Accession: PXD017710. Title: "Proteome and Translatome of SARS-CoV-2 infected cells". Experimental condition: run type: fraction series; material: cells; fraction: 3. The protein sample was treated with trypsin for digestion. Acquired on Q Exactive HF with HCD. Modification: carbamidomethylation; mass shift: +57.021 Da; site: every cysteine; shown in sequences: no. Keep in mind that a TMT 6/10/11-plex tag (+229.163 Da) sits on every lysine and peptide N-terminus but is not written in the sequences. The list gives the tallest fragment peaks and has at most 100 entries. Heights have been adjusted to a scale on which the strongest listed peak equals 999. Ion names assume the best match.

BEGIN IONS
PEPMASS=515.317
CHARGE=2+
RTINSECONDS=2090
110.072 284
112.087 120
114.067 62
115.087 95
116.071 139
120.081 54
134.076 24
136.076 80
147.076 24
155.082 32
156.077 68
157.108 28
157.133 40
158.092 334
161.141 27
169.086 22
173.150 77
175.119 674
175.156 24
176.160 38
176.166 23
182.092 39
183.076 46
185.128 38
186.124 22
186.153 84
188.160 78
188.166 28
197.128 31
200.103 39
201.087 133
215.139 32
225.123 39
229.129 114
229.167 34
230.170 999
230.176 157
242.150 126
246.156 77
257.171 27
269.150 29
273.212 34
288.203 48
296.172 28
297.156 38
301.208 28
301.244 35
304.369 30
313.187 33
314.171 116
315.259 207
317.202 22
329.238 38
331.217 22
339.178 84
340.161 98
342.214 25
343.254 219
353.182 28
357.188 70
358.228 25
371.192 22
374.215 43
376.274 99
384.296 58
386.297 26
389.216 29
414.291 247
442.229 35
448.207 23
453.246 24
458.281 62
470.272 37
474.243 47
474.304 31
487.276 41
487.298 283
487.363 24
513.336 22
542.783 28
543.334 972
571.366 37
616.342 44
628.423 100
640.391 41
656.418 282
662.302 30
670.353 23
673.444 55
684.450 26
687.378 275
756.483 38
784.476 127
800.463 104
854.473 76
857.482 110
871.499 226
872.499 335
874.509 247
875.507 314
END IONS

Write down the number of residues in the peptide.
The peptide has 7 residues.

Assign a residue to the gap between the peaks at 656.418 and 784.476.
Here the gap is 128.058, a match for glutamine (Q) with its residue mass of 128.059.

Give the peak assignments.
175.12 y1; 246.16 y2; 374.22 y3; 487.30 y4; 616.34 y5; 687.38 y6; 343.25 b1; 414.29 b2; 543.33 b3; 656.42 b4; 784.48 b5; 157.11 y1-H2O; 158.09 y1-NH3; 229.13 y2-NH3; 357.19 y3-NH3; 470.27 y4-NH3; 670.35 y6-NH3; 315.26 a1; 386.30 a2; 628.42 a4; 756.48 a5; 313.19 int IQA; 314.17 int AEI; 353.18 int EIQ-H2O; 371.19 int EIQ; 442.23 int AEIQ; 112.09 imm R-NH3; 230.17 cleaved tag

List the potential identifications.
IAEIQAR
Match confidence: secure

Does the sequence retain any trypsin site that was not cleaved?
Missed sites: 0.

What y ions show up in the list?
y1, y2, y3, y4, y5 and y6.